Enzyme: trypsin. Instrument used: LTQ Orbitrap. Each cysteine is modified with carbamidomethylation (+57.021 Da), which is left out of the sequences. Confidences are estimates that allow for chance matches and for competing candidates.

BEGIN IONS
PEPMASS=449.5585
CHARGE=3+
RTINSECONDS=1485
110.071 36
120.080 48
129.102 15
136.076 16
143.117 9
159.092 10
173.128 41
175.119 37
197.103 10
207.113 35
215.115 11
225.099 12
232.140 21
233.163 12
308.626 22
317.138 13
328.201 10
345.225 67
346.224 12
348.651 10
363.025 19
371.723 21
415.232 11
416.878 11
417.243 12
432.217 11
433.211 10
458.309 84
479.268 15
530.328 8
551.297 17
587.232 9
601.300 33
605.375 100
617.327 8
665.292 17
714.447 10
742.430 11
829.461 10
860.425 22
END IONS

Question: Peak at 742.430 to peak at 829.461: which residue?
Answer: The residue mass of serine (S) is 87.032, which matches the gap of 87.031.

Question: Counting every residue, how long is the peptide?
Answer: Length: 12 residues.

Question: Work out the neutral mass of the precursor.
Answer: 1345.654 Da, where the mass equals 3 times (m/z − 1.00728).

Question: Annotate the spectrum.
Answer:
175.119 → y1
232.140 → y2
345.225 → y3
458.309 → y4
605.375 → y5
742.430 → y6
371.723 → y6 2+
829.461 → y7
415.232 → y7 2+
479.268 → y9 2+
328.201 → y3-NH3
601.300 → y11-NH3 2+
225.099 → b2-H2O
587.232 → b6-H2O
215.115 → a2
110.071 → imm(H)
120.080 → imm(F)

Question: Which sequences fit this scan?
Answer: QNM[Oxidation]GASHFIIGR - 99%

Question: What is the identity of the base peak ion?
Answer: m/z 605.375 = y5; the last 5 residues (FIIGR), charge 1+.

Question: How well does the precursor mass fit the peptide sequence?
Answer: The computed m/z is 449.5593; the error is therefore -1.8 ppm.